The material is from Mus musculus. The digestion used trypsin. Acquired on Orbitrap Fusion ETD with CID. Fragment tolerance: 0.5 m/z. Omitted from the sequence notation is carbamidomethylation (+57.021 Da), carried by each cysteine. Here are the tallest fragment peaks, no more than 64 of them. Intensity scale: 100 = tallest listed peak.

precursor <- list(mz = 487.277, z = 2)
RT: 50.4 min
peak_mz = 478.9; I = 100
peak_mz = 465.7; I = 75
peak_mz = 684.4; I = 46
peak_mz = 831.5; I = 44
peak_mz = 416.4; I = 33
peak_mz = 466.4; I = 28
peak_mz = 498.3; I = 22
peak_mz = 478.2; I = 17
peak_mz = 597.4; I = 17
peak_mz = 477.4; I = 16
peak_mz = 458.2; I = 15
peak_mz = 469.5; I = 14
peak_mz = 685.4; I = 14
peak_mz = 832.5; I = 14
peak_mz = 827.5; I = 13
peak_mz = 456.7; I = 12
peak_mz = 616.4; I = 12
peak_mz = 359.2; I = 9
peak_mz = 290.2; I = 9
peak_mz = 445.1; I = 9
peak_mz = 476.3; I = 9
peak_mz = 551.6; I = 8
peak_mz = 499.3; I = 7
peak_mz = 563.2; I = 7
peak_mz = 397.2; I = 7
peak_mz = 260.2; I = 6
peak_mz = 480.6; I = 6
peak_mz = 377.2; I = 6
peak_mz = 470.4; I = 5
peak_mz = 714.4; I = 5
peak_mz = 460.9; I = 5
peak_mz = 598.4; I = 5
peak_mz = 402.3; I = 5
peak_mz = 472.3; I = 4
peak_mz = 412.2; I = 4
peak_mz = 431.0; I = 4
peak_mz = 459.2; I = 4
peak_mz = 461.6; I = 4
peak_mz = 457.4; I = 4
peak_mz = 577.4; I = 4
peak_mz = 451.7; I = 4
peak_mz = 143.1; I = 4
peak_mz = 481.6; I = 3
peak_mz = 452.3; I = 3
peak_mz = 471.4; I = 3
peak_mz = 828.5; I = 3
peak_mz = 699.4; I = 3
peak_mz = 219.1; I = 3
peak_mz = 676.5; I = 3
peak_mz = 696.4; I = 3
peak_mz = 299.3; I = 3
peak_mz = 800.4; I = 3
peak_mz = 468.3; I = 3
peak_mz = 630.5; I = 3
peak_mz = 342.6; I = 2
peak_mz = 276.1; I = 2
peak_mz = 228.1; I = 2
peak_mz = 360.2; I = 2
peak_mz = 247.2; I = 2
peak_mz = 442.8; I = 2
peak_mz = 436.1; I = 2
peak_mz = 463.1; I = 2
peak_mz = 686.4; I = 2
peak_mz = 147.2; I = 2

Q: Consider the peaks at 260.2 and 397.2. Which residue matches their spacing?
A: Here the gap is 137.0, a match for histidine (H) with its residue mass of 137.1.

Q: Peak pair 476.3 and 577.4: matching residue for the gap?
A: gap=101.1; residue=threonine (T); residue mass=101.0

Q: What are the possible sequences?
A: {"[Carbamyl]-VFSVTHIK": "strong"}

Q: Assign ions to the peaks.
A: 684.4 -> y6, 831.5 -> y7, 416.4 -> y7^2, 498.3 -> y4, 478.2 -> prec-18^2, 597.4 -> y5, 458.2 -> b4-18, 685.4 -> y6+i, 832.5 -> y7+i, 827.5 -> b7, 359.2 -> b3-18, 290.2 -> b2, 476.3 -> b4, 499.3 -> y4+i, 397.2 -> y3, 260.2 -> y2, 377.2 -> b3, 714.4 -> b6, 598.4 -> y5+i, 459.2 -> b4-18+i, 577.4 -> b5, 143.1 -> b1, 828.5 -> b7+i, 696.4 -> b6-18, 360.2 -> b3-18+i, 147.2 -> y1

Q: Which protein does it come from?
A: Synaptic vesicle glycoprotein 2A (Sv2a, Q9JIS5), residues 391 to 398.

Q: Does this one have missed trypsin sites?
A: None were missed.

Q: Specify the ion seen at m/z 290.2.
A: The signal at m/z 290.2 is annotated b2: the first 2 residues (VF), charge 1+.

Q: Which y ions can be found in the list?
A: y1, y2, y3, y4, y5, y6 and y7.